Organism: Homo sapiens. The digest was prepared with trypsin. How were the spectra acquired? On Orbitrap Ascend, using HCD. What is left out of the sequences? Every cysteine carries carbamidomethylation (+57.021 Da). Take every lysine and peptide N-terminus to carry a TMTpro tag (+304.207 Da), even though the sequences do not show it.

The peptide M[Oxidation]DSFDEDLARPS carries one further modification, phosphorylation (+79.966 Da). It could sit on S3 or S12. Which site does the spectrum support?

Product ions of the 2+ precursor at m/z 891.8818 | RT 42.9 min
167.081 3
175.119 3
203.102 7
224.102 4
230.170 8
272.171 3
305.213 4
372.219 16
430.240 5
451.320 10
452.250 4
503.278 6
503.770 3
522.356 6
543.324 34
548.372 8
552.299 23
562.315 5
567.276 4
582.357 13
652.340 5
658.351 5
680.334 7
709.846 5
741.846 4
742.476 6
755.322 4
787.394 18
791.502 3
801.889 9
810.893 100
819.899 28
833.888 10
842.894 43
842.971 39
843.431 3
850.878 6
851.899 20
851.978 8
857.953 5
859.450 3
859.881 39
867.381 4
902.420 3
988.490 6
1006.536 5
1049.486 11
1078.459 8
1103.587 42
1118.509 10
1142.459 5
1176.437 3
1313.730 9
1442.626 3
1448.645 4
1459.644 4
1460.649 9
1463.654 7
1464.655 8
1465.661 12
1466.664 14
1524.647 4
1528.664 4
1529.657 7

The observation of y5 at 543.324, y7 at 787.394 and y9 at 1049.486 is consistent with S3 and inconsistent with S12. The modification is assigned to S3: M[Oxidation]DS[Phospho]FDEDLARPS.

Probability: 0.99
Assigned peaks: y2 203.102; intact tag 305.213; y4 430.240; b1 452.250; b2-CH4SO 503.278; y5 543.324; b2 567.276; y6 658.351; b10-H3PO4(2+) 741.846; y7 787.394; prec-H3PO4(2+) 842.894; prec-CH4SO(2+) 859.881; y8 902.420; y9 1049.486; y10-H3PO4 1118.509; b7-H3PO4 1142.459; b7-CH4SO 1176.437